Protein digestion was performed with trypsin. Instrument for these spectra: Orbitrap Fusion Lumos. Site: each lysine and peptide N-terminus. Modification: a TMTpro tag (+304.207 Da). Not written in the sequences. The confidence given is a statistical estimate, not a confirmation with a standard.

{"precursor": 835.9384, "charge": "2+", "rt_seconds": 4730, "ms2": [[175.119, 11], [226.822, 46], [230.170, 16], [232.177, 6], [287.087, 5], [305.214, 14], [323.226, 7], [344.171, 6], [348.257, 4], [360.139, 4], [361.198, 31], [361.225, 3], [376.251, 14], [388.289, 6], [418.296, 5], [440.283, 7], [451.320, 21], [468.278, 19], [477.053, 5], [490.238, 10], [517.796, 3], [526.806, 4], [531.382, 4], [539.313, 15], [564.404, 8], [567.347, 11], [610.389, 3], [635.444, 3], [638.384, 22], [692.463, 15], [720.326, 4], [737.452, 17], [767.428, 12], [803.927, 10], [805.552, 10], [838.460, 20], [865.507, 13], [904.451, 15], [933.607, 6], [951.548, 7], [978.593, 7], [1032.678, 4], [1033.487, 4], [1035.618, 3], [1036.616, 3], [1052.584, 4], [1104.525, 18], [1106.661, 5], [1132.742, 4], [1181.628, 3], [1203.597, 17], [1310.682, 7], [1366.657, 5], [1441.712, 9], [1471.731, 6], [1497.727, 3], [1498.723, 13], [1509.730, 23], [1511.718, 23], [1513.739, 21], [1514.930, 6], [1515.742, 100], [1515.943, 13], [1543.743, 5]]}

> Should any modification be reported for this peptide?
No modification to report.

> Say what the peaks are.
y(1) = 175.119, intact tag = 305.214, y(2)-NH3 = 344.171, int. TEE = 360.139, y(2) = 361.198, a(1) = 440.283, b(1) = 468.278, y(3) = 490.238, b(2) = 567.347, a(3) = 610.389, b(3) = 638.384, y(5) = 720.326, b(4) = 767.428, b(5) = 838.460, y(7) = 904.451, b(6) = 951.548, y(8) = 1033.487, b(7) = 1052.584, y(9) = 1104.525, b(8) = 1181.628, y(10) = 1203.597, b(9) = 1310.682

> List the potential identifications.
YVAEAITEEWR, 0.99
Probably mixed in: AYVVQLGALK, 2+, precursor 835.53. Ions: y(1) = 451.320, b(2) = 539.313, y(2) = 564.404, y(3) = 635.444, y(4) = 692.463, b(4) = 737.452, b(5) = 865.507, y(6) = 933.607, b(6) = 978.593, y(7) = 1032.678, b(7) = 1035.618